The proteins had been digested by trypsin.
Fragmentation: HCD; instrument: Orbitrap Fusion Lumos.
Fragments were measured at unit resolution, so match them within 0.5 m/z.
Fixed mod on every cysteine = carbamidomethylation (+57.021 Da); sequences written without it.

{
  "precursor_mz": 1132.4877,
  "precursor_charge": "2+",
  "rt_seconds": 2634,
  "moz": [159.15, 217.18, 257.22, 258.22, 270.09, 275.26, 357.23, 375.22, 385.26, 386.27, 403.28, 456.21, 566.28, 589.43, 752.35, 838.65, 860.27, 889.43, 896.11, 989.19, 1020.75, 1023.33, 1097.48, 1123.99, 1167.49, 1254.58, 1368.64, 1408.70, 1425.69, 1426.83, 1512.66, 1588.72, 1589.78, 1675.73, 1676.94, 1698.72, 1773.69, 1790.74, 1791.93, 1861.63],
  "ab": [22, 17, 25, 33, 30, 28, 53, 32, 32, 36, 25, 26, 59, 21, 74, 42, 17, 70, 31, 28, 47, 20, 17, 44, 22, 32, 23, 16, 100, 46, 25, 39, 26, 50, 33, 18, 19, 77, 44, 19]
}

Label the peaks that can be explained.
275.26 [y2 +QK] | 403.28 [y3 +Q] | 566.28 [y4 +Y] | 752.35 [y5 +W] | 889.43 [y6 +H] | 1167.49 [y8 +FM] | 1254.58 [y9 +S] | 1368.64 [y10 +N] | 1425.69 [y11 +G] | 1588.72 [y12 +Y] | 1675.73 [y13 +S] | 838.65 [y13(2+)] | 1790.74 [y14 +D] | 896.11 [y14(2+)] | 989.19 [y16(2+) +SV] | 375.22 [b4] | 589.43 [b6 +VD] | 1097.48 [b11] | 1512.66 [b14 +FMH] | 1698.72 [b15 +W] | 1861.63 [b16 +Y] | 257.22 [y2-H2O] | 385.26 [y3-H2O] | 1408.70 [y11-NH3] | 1773.69 [y14-NH3] | 270.09 [b3-H2O] | 357.23 [b4-H2O] | 456.21 [b5-H2O] | 1426.83 [y11 13C] | 1589.78 [y12 13C] | 1791.93 [y14 13C]

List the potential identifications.
ASESVDSYGNSFMHWYQQK - almost certain

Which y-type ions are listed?
y2, y3, y4, y5, y6, y8, y9, y10, y11, y12, y13, y14 and y16.

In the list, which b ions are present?
b4, b6, b11, b14, b15 and b16.